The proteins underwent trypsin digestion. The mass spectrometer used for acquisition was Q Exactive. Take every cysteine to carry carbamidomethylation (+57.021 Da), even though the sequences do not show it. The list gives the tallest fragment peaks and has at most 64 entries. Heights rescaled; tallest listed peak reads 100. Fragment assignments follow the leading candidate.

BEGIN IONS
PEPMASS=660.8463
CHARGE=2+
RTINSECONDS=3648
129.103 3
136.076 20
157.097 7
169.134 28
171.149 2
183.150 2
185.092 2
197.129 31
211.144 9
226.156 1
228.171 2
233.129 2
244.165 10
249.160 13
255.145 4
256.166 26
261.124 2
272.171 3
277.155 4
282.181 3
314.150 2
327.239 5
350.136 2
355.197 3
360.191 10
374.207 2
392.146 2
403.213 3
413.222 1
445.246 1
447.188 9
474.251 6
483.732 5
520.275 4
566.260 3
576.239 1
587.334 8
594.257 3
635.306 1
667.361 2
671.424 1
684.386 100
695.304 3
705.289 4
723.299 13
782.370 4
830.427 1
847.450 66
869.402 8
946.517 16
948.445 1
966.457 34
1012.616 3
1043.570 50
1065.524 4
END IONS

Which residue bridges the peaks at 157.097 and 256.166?
The separation is 99.069, consistent with valine (V) at residue mass 99.068.

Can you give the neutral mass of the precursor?
Multiplying (m/z − 1.00728) by 2 gives a neutral mass of 1319.678 Da.

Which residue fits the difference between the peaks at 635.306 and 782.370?
Observed 147.064, residue mass 147.068, matched to phenylalanine (F).

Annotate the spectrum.
244.165 is y2 +PK, 520.275 is y4 +FE, 635.306 is y5 +D, 782.370 is y6 +F, 869.402 is y7 +S, 966.457 is y8 +P, 483.732 is y8++, 1065.524 is y9 +V, 157.097 is b2 +VG, 256.166 is b3 +V, 226.156 is y2-H2O, 355.197 is y3-H2O, 948.445 is y8-H2O, 129.103 is a2, 228.171 is a3, 350.136 is SFD internal, 392.146 is DFE internal, 447.188 is PSFD internal, 594.257 is PSFDF internal, 723.299 is PSFDFE internal

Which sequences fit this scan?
{"VGVVPSFDFEPK": 0.99}
Another precursor seems to contribute: LYPVYPLAMPR/2 at m/z 660.37, with 272.171 is y2, 277.155 is b2, 374.207 is b3, 403.213 is y3, 474.251 is y4, 587.334 is y5, 684.386 is y6, 847.450 is y7, 946.517 is y8, 1043.570 is y9